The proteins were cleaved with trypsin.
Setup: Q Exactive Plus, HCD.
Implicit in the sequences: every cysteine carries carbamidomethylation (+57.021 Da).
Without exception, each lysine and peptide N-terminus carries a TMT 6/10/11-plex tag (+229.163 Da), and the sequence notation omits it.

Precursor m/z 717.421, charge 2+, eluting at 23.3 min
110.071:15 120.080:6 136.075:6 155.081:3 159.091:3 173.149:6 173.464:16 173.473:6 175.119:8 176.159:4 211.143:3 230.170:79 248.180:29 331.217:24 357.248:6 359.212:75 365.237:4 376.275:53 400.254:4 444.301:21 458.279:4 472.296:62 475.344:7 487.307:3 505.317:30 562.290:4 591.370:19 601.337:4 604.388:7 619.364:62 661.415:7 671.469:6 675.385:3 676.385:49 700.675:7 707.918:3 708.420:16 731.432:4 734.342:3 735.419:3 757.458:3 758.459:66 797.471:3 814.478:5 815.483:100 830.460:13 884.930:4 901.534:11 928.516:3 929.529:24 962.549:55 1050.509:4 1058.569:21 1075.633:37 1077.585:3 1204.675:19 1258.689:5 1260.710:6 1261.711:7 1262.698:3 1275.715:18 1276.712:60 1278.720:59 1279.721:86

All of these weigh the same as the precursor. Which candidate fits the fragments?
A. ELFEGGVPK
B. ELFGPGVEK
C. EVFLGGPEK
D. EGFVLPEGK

Answer B: ELFGPGVEK.

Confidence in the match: confident
Explained peaks:
| m/z | ion |
|---|---|
| 120.08 | imm. F |
| 155.08 | GP internal |
| 230.17 | tag ion |
| 331.22 | a1 |
| 359.21 | b1 |
| 376.28 | y1 |
| 444.30 | a2 |
| 472.30 | b2 |
| 487.31 | y2-H2O |
| 505.32 | y2 |
| 591.37 | a3 |
| 604.39 | y3 |
| 619.36 | b3 |
| 676.39 | b4 |
| 708.42 | p-H2O++ |
| 758.46 | y5 |
| 797.47 | y6-H2O |
| 815.48 | y6 |
| 830.46 | b6 |
| 901.53 | a7 |
| 929.53 | b7 |
| 962.55 | y7 |
| 1058.57 | b8 |
| 1075.63 | y8 |